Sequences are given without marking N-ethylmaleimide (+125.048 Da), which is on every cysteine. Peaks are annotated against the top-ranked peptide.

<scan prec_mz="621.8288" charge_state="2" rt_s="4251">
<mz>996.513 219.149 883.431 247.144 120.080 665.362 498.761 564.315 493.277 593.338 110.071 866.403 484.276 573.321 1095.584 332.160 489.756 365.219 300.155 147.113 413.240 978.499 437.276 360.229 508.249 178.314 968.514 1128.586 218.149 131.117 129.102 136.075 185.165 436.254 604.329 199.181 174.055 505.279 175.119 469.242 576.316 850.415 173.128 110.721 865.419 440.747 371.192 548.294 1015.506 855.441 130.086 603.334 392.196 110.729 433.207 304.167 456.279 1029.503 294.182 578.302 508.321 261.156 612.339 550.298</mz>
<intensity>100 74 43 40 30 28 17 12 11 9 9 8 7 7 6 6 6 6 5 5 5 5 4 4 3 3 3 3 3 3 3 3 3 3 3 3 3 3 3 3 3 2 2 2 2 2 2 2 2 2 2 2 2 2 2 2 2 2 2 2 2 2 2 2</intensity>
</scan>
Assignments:
immonium F	120.08
y_1-H2O+	129.10
y_1-NH3+	130.09
y_1+	147.11
y_2+	218.15
a_2+	219.15
b_2+	247.14
IW(diox)-CO internal	304.17
IW(diox) internal	332.16
b_3+	360.23
y_3+	365.22
IW(diox)T internal	433.21
y_4+	436.25
y_9-H2O++	489.76
y_5+	493.28
y_9++	498.76
y_10++	548.29
y_6+	564.32
b_4+	578.30
y_7+	665.36
y_8-H2O+	865.42
y_8-NH3+	866.40
y_8+	883.43
y_9-H2O+	978.50
y_9+	996.51
y_10+	1095.58
Top candidate: FVIW(diox)TAGAFAK
Confidence: 90%
Formula: C61H87N13O15
Share of listed intensity explained: 77%
Bond coverage: 10 of 10
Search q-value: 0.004
Neutral mass: 1241.643 Da

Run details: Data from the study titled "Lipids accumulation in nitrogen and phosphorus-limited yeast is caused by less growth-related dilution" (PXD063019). Species listed for the study: Yarrowia lipolytica and Rhodotorula toruloides. Recorded for this sample: strain: IFO0880; material: cells; method: label-free data-dependent acquisition, Orbitrap Fusion Lumos. The digesting enzyme was trypsin. The fragments were produced by HCD.